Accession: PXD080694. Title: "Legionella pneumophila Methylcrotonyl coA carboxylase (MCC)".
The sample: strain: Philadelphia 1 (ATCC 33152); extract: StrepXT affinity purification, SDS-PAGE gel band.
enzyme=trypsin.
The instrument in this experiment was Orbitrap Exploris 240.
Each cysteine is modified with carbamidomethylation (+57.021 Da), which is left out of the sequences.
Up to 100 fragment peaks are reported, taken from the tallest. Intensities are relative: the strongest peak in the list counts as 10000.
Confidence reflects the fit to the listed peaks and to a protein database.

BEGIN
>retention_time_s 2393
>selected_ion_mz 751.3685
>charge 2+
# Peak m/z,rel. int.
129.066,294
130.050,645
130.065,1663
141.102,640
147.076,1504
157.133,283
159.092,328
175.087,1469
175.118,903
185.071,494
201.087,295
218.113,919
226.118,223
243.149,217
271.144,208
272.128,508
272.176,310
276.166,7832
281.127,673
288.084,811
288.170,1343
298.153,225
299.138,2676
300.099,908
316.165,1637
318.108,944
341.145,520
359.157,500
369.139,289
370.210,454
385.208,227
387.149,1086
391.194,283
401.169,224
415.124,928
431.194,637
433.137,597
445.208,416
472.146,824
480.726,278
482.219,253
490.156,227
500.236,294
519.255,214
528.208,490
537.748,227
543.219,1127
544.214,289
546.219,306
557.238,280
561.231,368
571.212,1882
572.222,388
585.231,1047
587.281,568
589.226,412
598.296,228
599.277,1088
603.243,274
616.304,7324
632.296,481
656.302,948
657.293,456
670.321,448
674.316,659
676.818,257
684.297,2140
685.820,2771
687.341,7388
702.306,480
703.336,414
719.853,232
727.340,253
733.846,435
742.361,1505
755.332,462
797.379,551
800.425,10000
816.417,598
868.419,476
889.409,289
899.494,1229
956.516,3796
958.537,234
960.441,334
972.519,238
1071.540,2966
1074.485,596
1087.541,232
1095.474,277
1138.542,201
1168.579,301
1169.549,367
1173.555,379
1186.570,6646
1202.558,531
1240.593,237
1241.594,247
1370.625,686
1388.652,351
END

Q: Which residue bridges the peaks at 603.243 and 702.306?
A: The spacing comes out at 99.063. That corresponds to valine (V), residue mass 99.068.

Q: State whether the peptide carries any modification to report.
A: Yes. Mods: oxidation on W2.

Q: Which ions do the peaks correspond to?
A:
159.092 → W immonium
175.118 → y1
226.118 → internal-PQ
276.166 → y2
288.084 → internal-DDG
288.170 → a2
298.153 → b2-H2O
316.165 → b2
318.108 → internal-W(ox)D
341.145 → internal-PQD
385.208 → internal-DGVI
387.149 → internal-DDGV
391.194 → y3
431.194 → b3
433.137 → internal-W(ox)DD
490.156 → internal-W(ox)DDG
519.255 → y4
528.208 → b4-H2O
546.219 → b4
585.231 → b5-H2O
598.296 → y5-H2O
599.277 → y5-NH3
603.243 → b5
616.304 → y5
670.321 → y6-NH3
674.316 → a6
684.297 → b6-H2O
685.820 → y12-H2O^2
687.341 → y6
702.306 → b6
742.361 → p-H2O^2
797.379 → b7-H2O
800.425 → y7
868.419 → b8-H2O
899.494 → y8
956.516 → y9
1071.540 → y10
1169.549 → y11-NH3
1186.570 → y11
1370.625 → y12-H2O
1388.652 → y12

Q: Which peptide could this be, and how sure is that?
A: LW(ox)DDGVIAPQDTR - high, 90%

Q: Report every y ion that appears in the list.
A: y1, y2, y3, y4, y5, y6, y7, y8, y9, y10, y11 and y12.